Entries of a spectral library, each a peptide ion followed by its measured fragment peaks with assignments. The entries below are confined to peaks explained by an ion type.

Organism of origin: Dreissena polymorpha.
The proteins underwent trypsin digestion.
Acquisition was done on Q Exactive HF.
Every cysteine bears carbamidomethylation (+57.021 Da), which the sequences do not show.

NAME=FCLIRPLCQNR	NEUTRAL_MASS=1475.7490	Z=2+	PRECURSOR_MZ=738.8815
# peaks
(112.087, 9) (imm(R-NH3))
(120.081, 72) (imm(F))
(133.043, 11) (imm(C(cam)))
(157.108, 6) (y1-H2O)
(158.092, 9) (y1-NH3)
(175.119, 84) (y1)
(274.122, 22) (int CL)
(280.110, 8) (a2)
(308.105, 77) (b2)
(417.213, 7) (y3)
(421.190, 55) (b3)
(534.269, 10) (b4)
(585.327, 8) (y9(2+))
(690.373, 24) (b5)
(729.865, 10) (prec-H2O(2+))
(730.361, 43) (prec-NH3(2+))
(770.364, 8) (y6-NH3)
(787.389, 100) (y6)
(926.458, 39) (y7-NH3)
(1039.537, 37) (y8-NH3)
(1043.504, 9) (b8-NH3)
(1152.634, 24) (y9-NH3)
(1188.609, 8) (b9)
(1302.648, 12) (b10)
Certainty: firm

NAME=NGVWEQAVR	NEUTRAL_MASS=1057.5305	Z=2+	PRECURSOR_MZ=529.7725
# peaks
(87.056, 4) (a1)
(101.071, 2) (imm(Q))
(144.077, 20) (a2)
(158.092, 2) (y1-NH3)
(159.091, 25) (imm(W))
(172.072, 74) (b2)
(175.119, 22) (y1)
(243.145, 3) (a3)
(253.129, 6) (b3-H2O)
(254.113, 14) (b3-NH3)
(257.160, 2) (y2-NH3)
(258.159, 2) (int VW-CO)
(271.140, 40) (b3)
(274.186, 4) (y2)
(286.153, 2) (int VW)
(316.129, 5) (int WE)
(328.198, 2) (y3-NH3)
(345.224, 7) (y3)
(386.192, 8) (y6-NH3(2+))
(444.188, 5) (int WEQ)
(455.273, 2) (y4-H2O)
(456.259, 5) (y4-NH3)
(473.284, 23) (y4)
(515.222, 1) (int WEQA)
(584.315, 6) (y5-H2O)
(585.301, 2) (y5-NH3)
(602.325, 36) (y5)
(771.375, 5) (y6-NH3)
(788.406, 100) (y6)
(887.471, 6) (y7)
Certainty: firm

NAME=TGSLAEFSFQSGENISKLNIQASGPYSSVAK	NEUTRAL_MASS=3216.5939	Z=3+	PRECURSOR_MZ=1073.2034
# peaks
(228.098, 62) (b3-H2O)
(228.135, 16) (int NI)
(246.108, 80) (b3)
(313.186, 26) (int IQA)
(317.218, 17) (y3)
(331.197, 19) (a4)
(341.182, 39) (b4-H2O)
(348.155, 16) (int AEF)
(359.192, 15) (b4)
(367.198, 14) (y7-H2O(2+))
(402.234, 12) (a5)
(404.250, 30) (y4)
(412.219, 38) (b5-H2O)
(430.229, 24) (b5)
(491.282, 38) (y5)
(531.276, 13) (a6)
(541.262, 34) (b6-H2O)
(559.272, 25) (b6)
(688.327, 13) (b7-H2O)
(706.340, 17) (b7)
(751.401, 40) (y7)
(775.363, 15) (b8-H2O)
(808.419, 74) (y8)
(825.444, 12) (y16(2+))
(895.454, 94) (y9)
(966.489, 100) (y10)
(1032.043, 13) (y20(2+))
(1032.542, 22) (y20(2+)+i)
(1075.564, 30) (y21(2+))
(1076.544, 34) (y11-H2O)
(1077.523, 60) (y11-NH3)
(1094.548, 84) (y11)
(1131.083, 21) (y22-NH3(2+))
(1139.583, 21) (y22(2+))
(1207.635, 42) (y12)
(1248.130, 16) (y24-NH3(2+))
(1256.637, 48) (y24(2+))
(1321.673, 93) (y13)
(1330.176, 33) (y25(2+))
(1394.691, 16) (y26(2+))
(1395.188, 40) (y26(2+)+i)
(1430.208, 22) (y27(2+))
(1434.761, 52) (y14)
(1562.839, 17) (y15)
(1649.886, 50) (y16)
(1877.002, 12) (y18)
Certainty: firm

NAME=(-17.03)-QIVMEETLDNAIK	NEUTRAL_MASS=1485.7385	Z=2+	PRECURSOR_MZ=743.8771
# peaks
(104.053, 47) (imm(M))
(129.102, 29) (y1-H2O)
(130.086, 18) (y1-NH3)
(147.113, 32) (y1)
(197.128, 14) (a2)
(203.121, 26) (int VM-CO)
(215.139, 6) (int TL)
(231.116, 12) (int VM)
(233.096, 23) (int ME-CO)
(259.092, 6) (int EE)
(260.196, 16) (y2)
(261.090, 51) (int ME)
(296.197, 18) (a3)
(299.171, 5) (int NAI)
(301.113, 14) (int DNA)
(324.191, 100) (b3)
(331.234, 6) (y3)
(360.157, 33) (int VME)
(390.131, 12) (int MEE)
(414.201, 12) (int LDNA)
(428.252, 5) (y4-NH3)
(445.277, 25) (y4)
(560.303, 30) (y5)
(673.390, 20) (y6)
(774.439, 53) (y7)
(885.465, 14) (y8-H2O)
(903.477, 54) (y8)
(1014.514, 17) (y9-H2O)
(1032.520, 58) (y9)
(1163.566, 40) (y10)
Certainty: firm

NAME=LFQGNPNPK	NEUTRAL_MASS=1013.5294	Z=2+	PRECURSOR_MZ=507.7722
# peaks
(84.045, 11) (imm(Q-NH3))
(84.081, 22) (imm(K-NH3))
(86.097, 89) (imm(L/I))
(87.055, 2) (imm(N))
(101.071, 21) (imm(Q))
(120.081, 100) (imm(F))
(129.102, 30) (y1-H2O)
(130.087, 11) (y1-NH3)
(147.113, 17) (y1)
(184.108, 3) (int NP-CO)
(186.089, 3) (int QG)
(212.103, 18) (int NP)
(226.156, 8) (y2-H2O)
(228.137, 2) (y4(2+))
(233.165, 60) (a2)
(244.166, 41) (y2)
(261.160, 10) (b2)
(276.135, 8) (int FQ)
(300.131, 5) (int QGN)
(326.143, 2) (int NPN)
(341.181, 2) (y3-NH3)
(358.210, 2) (y3)
(369.181, 7) (y7-NH3(2+))
(383.165, 2) (int GNPN)
(438.234, 9) (y4-NH3)
(455.261, 35) (y4)
(552.277, 2) (y5-NH3)
(569.298, 2) (y5)
(626.323, 27) (y6)
(737.359, 23) (y7-NH3)
(754.384, 21) (y7)
(901.448, 7) (y8)
Certainty: firm